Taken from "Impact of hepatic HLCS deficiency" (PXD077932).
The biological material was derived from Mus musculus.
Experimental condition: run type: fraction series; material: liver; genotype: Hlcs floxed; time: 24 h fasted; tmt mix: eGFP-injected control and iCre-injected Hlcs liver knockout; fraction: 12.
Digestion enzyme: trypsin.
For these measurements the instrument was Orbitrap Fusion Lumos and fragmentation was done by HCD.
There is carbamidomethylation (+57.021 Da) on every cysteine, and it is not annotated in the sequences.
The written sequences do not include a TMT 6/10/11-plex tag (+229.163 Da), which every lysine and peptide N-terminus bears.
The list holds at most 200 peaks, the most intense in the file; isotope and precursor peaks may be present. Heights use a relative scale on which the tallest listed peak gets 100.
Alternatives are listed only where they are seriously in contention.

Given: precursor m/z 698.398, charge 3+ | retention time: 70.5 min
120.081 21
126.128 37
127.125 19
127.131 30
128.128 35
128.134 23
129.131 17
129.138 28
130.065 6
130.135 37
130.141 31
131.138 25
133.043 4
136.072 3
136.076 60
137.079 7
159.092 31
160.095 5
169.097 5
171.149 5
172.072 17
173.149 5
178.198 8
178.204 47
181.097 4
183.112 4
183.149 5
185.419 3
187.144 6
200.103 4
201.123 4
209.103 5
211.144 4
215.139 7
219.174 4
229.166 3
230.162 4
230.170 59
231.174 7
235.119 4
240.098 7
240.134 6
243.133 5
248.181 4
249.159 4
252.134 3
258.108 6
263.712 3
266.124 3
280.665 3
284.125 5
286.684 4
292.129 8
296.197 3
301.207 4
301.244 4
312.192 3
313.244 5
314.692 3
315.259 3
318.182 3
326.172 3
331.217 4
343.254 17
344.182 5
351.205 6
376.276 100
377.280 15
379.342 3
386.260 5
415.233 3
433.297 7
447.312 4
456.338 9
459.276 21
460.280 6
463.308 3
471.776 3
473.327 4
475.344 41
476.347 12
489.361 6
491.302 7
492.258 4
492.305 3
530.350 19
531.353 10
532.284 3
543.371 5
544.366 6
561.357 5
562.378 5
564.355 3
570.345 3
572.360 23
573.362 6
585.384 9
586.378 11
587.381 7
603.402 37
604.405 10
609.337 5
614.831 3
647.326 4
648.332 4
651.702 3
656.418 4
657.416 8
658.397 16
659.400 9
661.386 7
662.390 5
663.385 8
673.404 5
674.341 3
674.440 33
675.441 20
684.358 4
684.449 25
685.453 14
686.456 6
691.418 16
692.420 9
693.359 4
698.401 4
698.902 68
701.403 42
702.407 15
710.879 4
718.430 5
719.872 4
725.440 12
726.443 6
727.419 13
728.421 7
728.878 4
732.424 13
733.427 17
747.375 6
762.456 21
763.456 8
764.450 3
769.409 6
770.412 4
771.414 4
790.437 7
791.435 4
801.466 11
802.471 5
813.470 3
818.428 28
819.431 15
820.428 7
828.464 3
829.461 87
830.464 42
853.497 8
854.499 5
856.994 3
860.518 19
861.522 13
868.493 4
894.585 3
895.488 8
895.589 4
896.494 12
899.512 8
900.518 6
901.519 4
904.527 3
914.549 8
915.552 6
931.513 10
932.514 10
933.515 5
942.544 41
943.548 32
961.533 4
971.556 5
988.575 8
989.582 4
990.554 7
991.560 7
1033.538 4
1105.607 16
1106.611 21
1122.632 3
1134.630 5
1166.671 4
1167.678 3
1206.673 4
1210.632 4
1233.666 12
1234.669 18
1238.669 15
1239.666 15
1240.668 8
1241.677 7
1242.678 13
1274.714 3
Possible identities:
1. TQLEQLYQWAQVK (99%)
Modified residues: only the fixed ones
Chemical formula: C91[13C]8H155N21[15N]2O26
Calculated monoisotopic mass: 2092.1723 Da
Organism: Mus musculus
Order not shown by the fragments: none
Fragment annotation: reporter at 126.128, reporter at 127.125, reporter at 127.131, reporter at 128.128, reporter at 128.134, reporter at 129.131, reporter at 129.138, reporter at 130.135, reporter at 130.141, reporter at 131.138, imm Y at 136.076, imm Y isotope at 137.079, imm W at 159.092, imm W isotope at 160.095, int. AQ at 200.103, int. LE-CO at 215.139, cleaved tag at 230.170, cleaved tag isotope at 231.174, int. EQ-H2O at 240.098, int. LE at 243.133, int. EQ at 258.108, int. YQ at 292.129, b1 at 331.217, y1 at 376.276, y1 isotope at 377.280, b2 at 459.276, b2 isotope at 460.280, y2 at 475.344, y2 isotope at 476.347, a3 at 544.366, b3 at 572.360, b3 isotope at 573.362, y3-NH3 at 586.378, y3-NH3 isotope at 587.381, y3 at 603.402, y3 isotope at 604.405, y4-NH3 at 657.416, a4 at 673.404, y4 at 674.440, y4 isotope at 675.441, parent+++ at 698.401, b4 at 701.403, b4 isotope at 702.407, a5 at 801.466, a5 isotope at 802.471, b5 at 829.461, b5 isotope at 830.464, y5 at 860.518, y5 isotope at 861.522, a6 at 914.549, a6 isotope at 915.552, b6 at 942.544, b6 isotope at 943.548, y6-NH3 at 971.556, y6 at 988.575, y6 isotope at 989.582, b7 at 1105.607, b7 isotope at 1106.611, b8 at 1233.666, b8 isotope at 1234.669